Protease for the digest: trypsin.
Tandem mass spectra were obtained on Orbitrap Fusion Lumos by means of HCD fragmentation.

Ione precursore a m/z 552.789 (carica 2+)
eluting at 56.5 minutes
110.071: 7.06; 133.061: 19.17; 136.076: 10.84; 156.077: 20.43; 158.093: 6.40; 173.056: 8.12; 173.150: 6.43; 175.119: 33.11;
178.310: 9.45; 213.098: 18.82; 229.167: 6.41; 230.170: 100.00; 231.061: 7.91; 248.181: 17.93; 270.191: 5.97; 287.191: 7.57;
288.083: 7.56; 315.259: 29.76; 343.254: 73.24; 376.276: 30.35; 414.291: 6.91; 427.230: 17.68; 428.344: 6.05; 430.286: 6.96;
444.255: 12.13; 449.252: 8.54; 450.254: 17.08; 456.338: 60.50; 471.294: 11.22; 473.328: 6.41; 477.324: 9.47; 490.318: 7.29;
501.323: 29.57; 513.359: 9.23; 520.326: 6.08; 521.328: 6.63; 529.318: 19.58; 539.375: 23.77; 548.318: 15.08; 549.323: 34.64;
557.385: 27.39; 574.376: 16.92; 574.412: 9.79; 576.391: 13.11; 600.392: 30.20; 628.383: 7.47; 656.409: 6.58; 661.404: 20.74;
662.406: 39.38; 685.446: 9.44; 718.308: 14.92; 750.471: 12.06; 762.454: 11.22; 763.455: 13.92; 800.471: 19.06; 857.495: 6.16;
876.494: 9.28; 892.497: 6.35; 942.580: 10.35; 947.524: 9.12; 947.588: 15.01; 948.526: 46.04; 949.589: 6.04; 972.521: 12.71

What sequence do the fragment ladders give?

The neutral mass calculated from the precursor m/z 552.789 and charge 2+ is 1103.563 Da.

b series | from N-terminus | start H+ (1.007):
b1 343.254: +342.247 = L/I with the terminal +229.16
b2 456.338: +113.084 = L/I
b3 557.385: +101.047 = T
b4 685.446: +128.061 = Q
b5 800.471: +115.025 = D
b6 857.495: +57.024 = G
b7 972.521: +115.026 = D
What is left from the last b ion to MH+ less water: 114.04 = N

Calculated mass 1103.566 Da; matched peptide (tmt)-IITQDGDN. The mass differences alone cannot distinguish L from I.

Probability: 0.99
Annotated peaks: {"133.061": "y1", "343.254": "b1", "456.338": "b2", "557.385": "b3", "685.446": "b4", "800.471": "b5", "857.495": "b6", "972.521": "b7", "231.061": "y2-NH3", "288.083": "y3-NH3", "539.375": "b3-H2O", "315.259": "a1", "428.344": "a2", "230.170": "intact tag"}